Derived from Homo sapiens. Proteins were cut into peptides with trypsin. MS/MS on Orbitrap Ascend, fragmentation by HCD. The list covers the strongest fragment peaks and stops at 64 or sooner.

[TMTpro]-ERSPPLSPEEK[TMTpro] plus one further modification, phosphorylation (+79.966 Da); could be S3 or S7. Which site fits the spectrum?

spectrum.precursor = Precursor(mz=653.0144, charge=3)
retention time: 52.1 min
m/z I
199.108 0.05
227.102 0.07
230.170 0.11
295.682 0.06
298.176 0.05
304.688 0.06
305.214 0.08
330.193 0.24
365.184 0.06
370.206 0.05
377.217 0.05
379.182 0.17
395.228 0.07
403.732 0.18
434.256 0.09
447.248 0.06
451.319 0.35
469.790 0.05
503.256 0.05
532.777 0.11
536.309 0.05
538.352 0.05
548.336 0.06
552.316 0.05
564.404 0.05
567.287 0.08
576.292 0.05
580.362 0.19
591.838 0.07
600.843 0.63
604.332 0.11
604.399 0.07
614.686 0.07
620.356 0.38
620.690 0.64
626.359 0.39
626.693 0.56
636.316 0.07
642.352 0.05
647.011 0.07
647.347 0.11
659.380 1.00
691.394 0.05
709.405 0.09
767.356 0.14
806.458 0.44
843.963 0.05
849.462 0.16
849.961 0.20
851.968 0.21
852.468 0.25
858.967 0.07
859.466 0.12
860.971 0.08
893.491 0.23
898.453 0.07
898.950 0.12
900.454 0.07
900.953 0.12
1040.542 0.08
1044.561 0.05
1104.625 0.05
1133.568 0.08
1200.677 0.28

[TMTpro]-ERS[Phospho]PPLSPEEK[TMTpro], with S3 as the site. S3, not S7, is consistent with y8(2+) at 600.843, y5 at 893.491 and y8 at 1200.677.

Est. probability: 99%
Matched peaks: 199.108 = int(PE-CO), 227.102 = int(PE), 295.682 = b2(2+), 298.176 = int(PLS), 305.214 = intact tag, 330.193 = b3-H3PO4(2+), 379.182 = b3(2+), 395.228 = int(PPLS), 403.732 = y4(2+), 434.256 = b1, 447.248 = y5(2+), 451.319 = y1, 532.777 = b6(2+), 552.316 = y7(2+), 567.287 = b7-H2O(2+), 576.292 = b7(2+), 580.362 = y2, 591.838 = y8-H2O(2+), 600.843 = y8(2+), 620.356 = p-H3PO4(3+), 620.690 = p-H3PO4(3+) 13C, 647.011 = p-H2O(3+), 647.347 = p-H2O(3+) 13C, 659.380 = b3-H3PO4, 691.394 = y3-H2O, 709.405 = y3, 806.458 = y4, 893.491 = y5, 1133.568 = b7-H2O, 1200.677 = y8